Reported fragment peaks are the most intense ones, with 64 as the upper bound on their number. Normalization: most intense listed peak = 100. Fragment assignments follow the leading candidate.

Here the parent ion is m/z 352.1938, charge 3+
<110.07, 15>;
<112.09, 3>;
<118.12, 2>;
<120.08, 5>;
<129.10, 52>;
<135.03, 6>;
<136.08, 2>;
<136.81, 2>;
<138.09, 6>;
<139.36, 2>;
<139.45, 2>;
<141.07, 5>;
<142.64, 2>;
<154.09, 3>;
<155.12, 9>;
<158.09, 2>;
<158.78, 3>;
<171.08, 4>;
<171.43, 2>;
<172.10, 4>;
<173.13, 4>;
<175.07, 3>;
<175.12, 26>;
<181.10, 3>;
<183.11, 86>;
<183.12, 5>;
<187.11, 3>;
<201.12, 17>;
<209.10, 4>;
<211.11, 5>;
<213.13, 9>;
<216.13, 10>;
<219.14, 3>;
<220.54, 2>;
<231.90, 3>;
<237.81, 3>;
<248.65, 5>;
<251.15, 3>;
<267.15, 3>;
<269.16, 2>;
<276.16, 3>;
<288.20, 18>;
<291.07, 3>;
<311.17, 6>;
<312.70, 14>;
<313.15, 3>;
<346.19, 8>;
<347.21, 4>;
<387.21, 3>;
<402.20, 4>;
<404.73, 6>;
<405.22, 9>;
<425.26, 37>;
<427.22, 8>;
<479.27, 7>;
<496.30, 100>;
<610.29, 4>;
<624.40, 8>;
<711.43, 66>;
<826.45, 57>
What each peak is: 175.12 = y1; 288.20 = y2; 425.26 = y3; 213.13 = y3^2+; 496.30 = y4; 248.65 = y4^2+; 624.40 = y5; 312.70 = y5^2+; 711.43 = y6; 237.81 = y6^3+; 826.45 = y7; 276.16 = y7^3+; 158.09 = y1-NH3; 479.27 = y4-NH3; 347.21 = y6-H2O^2+; 404.73 = y7-H2O^2+; 405.22 = y7-NH3^2+; 211.11 = b2-H2O; 201.12 = a2; 346.19 = precursor-H2O^3+; 209.10 = internal AH; 216.13 = internal SK; 251.15 = internal HL; 402.20 = internal DSKA; 110.07 = H immonium; 112.09 = R-NH3 immonium
Rank 1: EVDSKAHLR 99%
Modified residues: none; Calculated mass: 1053.5567 Da; Error: +2.7 ppm; Share of listed intensity explained: 63%; Bonds covered: 7 of 8; Measured neutral mass: 1053.560 Da; Stretches of unproven order: E1-V2

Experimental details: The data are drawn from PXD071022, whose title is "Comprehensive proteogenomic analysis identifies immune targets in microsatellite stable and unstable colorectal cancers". Sample: Homo sapiens. Sample details: material: primary tumor tissue (colon); clinical group: colorectal adenocarcinoma; extract: HLA class I peptides (W6/32 immunoprecipitation). Note that the peptides were measured with no protease digestion. Mass spectrometer: Orbitrap Ascend.